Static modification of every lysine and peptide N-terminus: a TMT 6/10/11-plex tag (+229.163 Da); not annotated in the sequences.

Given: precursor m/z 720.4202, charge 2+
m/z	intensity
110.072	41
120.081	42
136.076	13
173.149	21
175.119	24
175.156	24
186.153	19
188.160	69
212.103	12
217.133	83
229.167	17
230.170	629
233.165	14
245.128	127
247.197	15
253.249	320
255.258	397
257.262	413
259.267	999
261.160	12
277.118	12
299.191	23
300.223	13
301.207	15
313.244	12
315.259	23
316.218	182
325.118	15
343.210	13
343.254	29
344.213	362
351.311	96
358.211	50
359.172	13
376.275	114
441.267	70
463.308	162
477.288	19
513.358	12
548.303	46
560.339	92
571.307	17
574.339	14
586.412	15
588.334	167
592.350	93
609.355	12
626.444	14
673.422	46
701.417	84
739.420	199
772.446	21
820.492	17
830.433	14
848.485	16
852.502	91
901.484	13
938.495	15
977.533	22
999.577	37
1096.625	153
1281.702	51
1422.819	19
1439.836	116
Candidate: DRSIFESK (confidence 0.99)
Monoisotopic mass: 1438.8186 Da
Share of listed intensity explained: 33%
Cleavages seen: 5 of 7
Protein's organism: Pisum sativum
Order not shown by the fragments: D1-S3
Matched peaks:
120.081  F immonium
230.170  whole tag
376.275  y1
463.308  y2
560.339  a3
571.307  b3-NH3
574.339  y3-H2O
588.334  b3
592.350  y3
673.422  a4
701.417  b4
739.420  y4
820.492  a5
848.485  b5
852.502  y5
977.533  b6
1439.836  precursor

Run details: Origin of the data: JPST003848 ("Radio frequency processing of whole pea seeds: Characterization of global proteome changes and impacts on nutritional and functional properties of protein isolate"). The material is from Lathyrus oleraceus subsp. oleraceus. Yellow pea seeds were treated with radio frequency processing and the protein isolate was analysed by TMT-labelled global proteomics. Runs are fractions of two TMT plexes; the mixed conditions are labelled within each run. Conditions of this sample: material: seed protein isolate. Protease: trypsin. Instrument of acquisition: Q Exactive.